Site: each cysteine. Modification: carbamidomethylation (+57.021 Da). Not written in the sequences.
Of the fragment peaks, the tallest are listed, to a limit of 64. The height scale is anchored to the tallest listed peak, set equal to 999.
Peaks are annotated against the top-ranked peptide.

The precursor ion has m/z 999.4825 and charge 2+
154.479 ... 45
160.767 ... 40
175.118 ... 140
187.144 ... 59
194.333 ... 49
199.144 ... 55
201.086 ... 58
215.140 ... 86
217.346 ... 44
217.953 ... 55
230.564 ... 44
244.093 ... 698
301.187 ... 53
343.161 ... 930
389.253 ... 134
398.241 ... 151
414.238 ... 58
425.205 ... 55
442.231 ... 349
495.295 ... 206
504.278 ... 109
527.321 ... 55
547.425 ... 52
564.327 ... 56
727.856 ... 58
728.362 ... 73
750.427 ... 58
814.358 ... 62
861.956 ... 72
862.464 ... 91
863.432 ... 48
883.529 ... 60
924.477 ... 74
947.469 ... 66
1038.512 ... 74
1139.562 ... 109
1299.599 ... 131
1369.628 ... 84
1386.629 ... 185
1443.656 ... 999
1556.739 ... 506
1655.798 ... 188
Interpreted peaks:
175.118,y1
187.144,LT-CO internal
199.144,VV internal
215.140,LT internal
244.093,b2
343.161,b3
389.253,y3
425.205,b4-NH3
442.231,b4
504.278,y4
924.477,y8
1038.512,y9
1139.562,y10
1299.599,y11
1386.629,y12
1443.656,y13
1556.739,y14
1655.798,y15
Proposed peptide: DQVVIGSCTNSSFVDLTR
ID confidence: 99%
PTMs: only the fixed ones; Calculated monoisotopic mass: 1996.9524 Da; Backbone bonds with an ion: 12 of 17; Source protein: Aconitate hydratase A (aco, O67656); Position in protein: 291-308; Organism: Aquifex aeolicus; Order taken from the database: D1-Q2, S11-V14, L16-T17

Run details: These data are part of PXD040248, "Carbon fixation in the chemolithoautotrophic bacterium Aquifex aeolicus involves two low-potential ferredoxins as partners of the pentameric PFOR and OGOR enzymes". The origin of the sample is Aquifex aeolicus. Digestion enzyme: trypsin. Mass spectrometer: Q Exactive. Fragmentation method: HCD.